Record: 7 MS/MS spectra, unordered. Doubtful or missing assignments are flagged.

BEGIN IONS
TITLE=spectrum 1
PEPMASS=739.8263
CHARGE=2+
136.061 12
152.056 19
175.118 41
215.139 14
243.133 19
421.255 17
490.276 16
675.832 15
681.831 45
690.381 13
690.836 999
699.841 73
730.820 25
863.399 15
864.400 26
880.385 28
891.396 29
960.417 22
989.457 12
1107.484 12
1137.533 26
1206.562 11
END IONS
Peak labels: no assignments
Proposed peptide: no peptide assigned
Observed mass: 1477.638 Da

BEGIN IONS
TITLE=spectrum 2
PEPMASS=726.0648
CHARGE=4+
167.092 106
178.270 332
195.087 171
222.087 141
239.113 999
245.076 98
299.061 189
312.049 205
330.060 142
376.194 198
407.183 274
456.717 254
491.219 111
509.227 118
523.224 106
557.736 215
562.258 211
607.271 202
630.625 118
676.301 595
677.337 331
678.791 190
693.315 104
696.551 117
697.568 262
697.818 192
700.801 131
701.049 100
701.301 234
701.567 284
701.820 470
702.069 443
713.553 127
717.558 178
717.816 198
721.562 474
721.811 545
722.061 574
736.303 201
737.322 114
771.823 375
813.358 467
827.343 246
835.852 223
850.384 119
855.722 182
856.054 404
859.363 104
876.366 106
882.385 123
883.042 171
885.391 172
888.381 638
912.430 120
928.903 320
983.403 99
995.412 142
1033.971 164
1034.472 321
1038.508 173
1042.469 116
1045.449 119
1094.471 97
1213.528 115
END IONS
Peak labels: [(376.19, "y3 +NSR"), (491.22, "y4 +D"), (562.26, "y5 +A"), (676.30, "y6 +N"), (813.36, "y7 +H"), (407.18, "y7^2"), (912.43, "y8 +V"), (456.72, "y8^2"), (678.79, "y12^2"), (736.30, "y13^2 +D"), (771.82, "y14^2 +A"), (835.85, "y15^2 +Q"), (885.39, "y16^2 +V"), (928.90, "y17^2 +S"), (1033.97, "y19^2 +PL"), (859.36, "y23^3"), (888.38, "y24^3 +S"), (700.80, "y25^4 +H"), (239.11, "b2 +TH"), (1045.45, "b9"), (523.22, "b9^2"), (995.41, "b18^2"), (827.34, "y15-NH3^2"), (557.74, "b10-H2O^2"), (1213.53, "b11-H2O"), (607.27, "b11-H2O^2"), (701.57, "precursor-H3PO4^4"), (721.56, "precursor-H2O^4"), (721.81, "precursor-NH3^4"), (245.08, "int(DE)"), (701.05, "y25^4 13C"), (701.30, "y25^4 13C2"), (701.82, "precursor-H3PO4^4 13C"), (702.07, "precursor-H3PO4^4 13C2"), (722.06, "precursor-NH3^4 13C"), (1034.47, "y19^2 13C")]
Proposed peptide: THSADRS[+79.9663]PLSVQADEADEVHNADNSR (favoured) or THS[+79.9663]ADRSPLSVQADEADEVHNADNSR (outside chance)
Observed mass: 2900.230 Da

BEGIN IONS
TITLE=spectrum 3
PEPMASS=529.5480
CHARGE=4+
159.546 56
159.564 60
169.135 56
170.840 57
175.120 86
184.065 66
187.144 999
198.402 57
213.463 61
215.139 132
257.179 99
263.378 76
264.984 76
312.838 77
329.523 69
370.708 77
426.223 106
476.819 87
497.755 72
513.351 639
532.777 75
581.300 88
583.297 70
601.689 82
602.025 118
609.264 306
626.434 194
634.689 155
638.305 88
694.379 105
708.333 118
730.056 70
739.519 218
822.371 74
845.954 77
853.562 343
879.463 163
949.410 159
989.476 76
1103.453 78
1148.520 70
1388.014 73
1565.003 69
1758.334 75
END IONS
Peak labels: no assignments
Proposed peptide: no confident match
Observed mass: 2114.163 Da

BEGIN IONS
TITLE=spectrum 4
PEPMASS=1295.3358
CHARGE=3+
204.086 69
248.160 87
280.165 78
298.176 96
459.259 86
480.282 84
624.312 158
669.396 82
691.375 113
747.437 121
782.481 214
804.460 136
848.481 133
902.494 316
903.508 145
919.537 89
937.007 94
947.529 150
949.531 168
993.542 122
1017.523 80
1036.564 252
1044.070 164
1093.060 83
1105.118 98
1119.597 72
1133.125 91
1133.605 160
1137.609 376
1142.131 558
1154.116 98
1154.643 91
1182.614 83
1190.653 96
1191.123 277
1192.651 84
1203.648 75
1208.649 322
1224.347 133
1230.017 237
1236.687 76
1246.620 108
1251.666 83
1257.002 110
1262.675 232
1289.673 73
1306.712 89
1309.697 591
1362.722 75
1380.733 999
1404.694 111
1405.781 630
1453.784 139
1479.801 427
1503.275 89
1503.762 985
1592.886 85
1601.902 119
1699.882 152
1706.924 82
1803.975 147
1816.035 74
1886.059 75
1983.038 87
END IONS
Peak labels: [(248.16, "y2 +TK"), (747.44, "y7"), (848.48, "y8 +T"), (949.53, "y9 +T"), (1036.56, "y10 +S"), (1137.61, "y11 +T"), (1208.65, "y12 +A"), (1309.70, "y13 +T"), (1380.73, "y14 +A"), (1479.80, "y15 +V"), (1592.89, "y16 +L"), (1706.92, "y17 +N"), (1803.98, "y18 +P"), (902.49, "y18^2"), (1093.06, "y21^2 +TIS[+79.9663]"), (1191.12, "y23^2 +PV"), (1017.52, "b8"), (1246.62, "b10 +TQ"), (1404.69, "b12 +SA"), (1503.76, "b13 +V"), (1699.88, "b15 +PV"), (1119.60, "y11-H2O"), (1362.72, "y14-H2O"), (937.01, "y19-H3PO4^2"), (993.54, "y20-H3PO4^2"), (1044.07, "y21-H3PO4^2"), (1142.13, "y23-H3PO4^2"), (1182.61, "y23-NH3^2"), (1453.78, "y29-H3PO4^2"), (459.26, "b4-H3PO4"), (669.40, "b6-H3PO4"), (782.48, "b7-H3PO4"), (919.54, "b8-H3PO4"), (1306.71, "b12-H3PO4"), (1405.78, "b13-H3PO4"), (1601.90, "b15-H3PO4"), (1816.04, "b17-H3PO4"), (1983.04, "b18-H3PO4"), (1154.12, "b21-H3PO4^2"), (1203.65, "b22-H3PO4^2"), (1262.68, "precursor-H3PO4^3"), (280.17, "int(PVT-H2O)"), (298.18, "int(PVT)")]
Proposed peptide: LLYS[+79.9663]PLIHTQSAVPVTIS[+79.9663]PNLVATATSTTSANKVTK (secure)
Calculated monoisotopic mass: 3882.9785 Da | Explained intensity: 80% | Observed mass: 3882.986 Da

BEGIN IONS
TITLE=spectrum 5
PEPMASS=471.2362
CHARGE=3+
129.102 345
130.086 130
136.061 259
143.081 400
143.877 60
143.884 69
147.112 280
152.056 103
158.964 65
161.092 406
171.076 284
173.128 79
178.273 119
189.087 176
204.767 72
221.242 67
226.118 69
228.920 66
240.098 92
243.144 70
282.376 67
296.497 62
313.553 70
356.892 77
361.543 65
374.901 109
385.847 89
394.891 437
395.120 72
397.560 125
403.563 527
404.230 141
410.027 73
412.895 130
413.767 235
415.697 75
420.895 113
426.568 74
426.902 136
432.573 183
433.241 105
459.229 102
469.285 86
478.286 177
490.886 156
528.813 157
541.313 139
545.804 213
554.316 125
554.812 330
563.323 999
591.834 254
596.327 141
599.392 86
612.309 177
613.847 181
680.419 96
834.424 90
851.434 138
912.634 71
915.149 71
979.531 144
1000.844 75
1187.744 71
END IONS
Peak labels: [(147.11, "y1 +K"), (599.39, "y5"), (413.77, "y7^2 +AR"), (478.29, "y8^2 +E"), (528.81, "y9^2 +T"), (612.31, "y10^2 +S[+79.9663]"), (189.09, "b2 +ST"), (129.10, "y1-H2O"), (130.09, "y1-NH3"), (469.29, "y8-H2O^2"), (563.32, "y10-H3PO4^2"), (613.85, "y11-H3PO4^2"), (171.08, "b2-H2O"), (161.09, "a2")]
Proposed peptide: STS[+79.9663]TEARPLNKK (probable)
Calculated monoisotopic mass: 1410.6868 Da | Explained intensity: 36% | Observed mass: 1410.687 Da

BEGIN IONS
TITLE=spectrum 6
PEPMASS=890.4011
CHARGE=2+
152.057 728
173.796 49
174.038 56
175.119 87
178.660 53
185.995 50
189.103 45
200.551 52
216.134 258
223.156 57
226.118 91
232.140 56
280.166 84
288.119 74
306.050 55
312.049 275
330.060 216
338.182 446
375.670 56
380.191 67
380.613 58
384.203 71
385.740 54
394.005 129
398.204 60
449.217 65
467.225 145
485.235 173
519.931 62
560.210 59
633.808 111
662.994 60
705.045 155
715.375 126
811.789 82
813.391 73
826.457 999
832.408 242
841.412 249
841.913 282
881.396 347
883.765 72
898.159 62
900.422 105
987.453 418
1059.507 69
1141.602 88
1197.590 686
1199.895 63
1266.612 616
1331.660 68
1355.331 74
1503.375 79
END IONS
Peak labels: [(175.12, "y1 +R"), (338.18, "y2 +Y"), (813.39, "y6"), (900.42, "y7 +S"), (987.45, "y8 +S"), (1197.59, "y10 +PI"), (288.12, "b3 +EAS"), (1266.61, "y11-H3PO4"), (633.81, "y11-H3PO4^2"), (398.20, "b4-H2O"), (485.24, "b5-H3PO4"), (841.41, "precursor-H3PO4^2"), (881.40, "precursor-H2O^2"), (841.91, "precursor-H3PO4^2 13C")]
Proposed peptide: EASKS[+79.9663]PISSFVNDYR (secure)
Calculated monoisotopic mass: 1778.7876 Da | Explained intensity: 42% | Observed mass: 1778.788 Da

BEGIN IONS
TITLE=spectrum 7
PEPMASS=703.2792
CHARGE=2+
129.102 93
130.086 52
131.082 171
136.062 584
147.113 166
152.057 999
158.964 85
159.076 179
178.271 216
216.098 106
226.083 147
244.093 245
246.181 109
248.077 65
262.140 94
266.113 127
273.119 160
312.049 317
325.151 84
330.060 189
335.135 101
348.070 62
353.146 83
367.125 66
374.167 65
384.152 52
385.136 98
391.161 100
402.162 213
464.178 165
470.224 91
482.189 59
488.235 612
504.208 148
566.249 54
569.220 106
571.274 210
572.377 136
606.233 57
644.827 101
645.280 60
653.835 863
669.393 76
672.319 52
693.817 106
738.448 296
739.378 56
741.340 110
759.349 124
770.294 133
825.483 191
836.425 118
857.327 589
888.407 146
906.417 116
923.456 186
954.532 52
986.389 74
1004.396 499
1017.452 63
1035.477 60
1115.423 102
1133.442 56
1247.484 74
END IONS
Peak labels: [(147.11, "y1 +K"), (262.14, "y2 +D"), (488.24, "y4 +PE"), (770.29, "y6 +TT[+79.9663]"), (857.33, "y7 +S"), (1004.40, "y8 +F"), (1133.44, "y9 +E"), (1247.48, "y10 +N"), (159.08, "b2 +SA"), (273.12, "b3 +N"), (402.16, "b4 +E"), (129.10, "y1-H2O"), (130.09, "y1-NH3"), (470.22, "y4-H2O"), (571.27, "y5-H3PO4"), (672.32, "y6-H3PO4"), (759.35, "y7-H3PO4"), (906.42, "y8-H3PO4"), (986.39, "y8-H2O"), (1115.42, "y9-H2O"), (384.15, "b4-H2O"), (385.14, "b4-NH3"), (131.08, "a2"), (374.17, "a4"), (391.16, "int(NEF)")]
Proposed peptide: SANEFSTT[+79.9663]PEDK (probable)
Calculated monoisotopic mass: 1404.5446 Da | Explained intensity: 38% | Observed mass: 1404.544 Da

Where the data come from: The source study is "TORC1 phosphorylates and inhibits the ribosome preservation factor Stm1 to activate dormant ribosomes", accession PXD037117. Species listed for the study: Saccharomyces cerevisiae and Homo sapiens. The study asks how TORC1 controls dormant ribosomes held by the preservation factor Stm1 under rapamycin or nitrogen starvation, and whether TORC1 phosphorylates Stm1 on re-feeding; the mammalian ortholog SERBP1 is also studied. The instrument in this experiment was Orbitrap Fusion Lumos.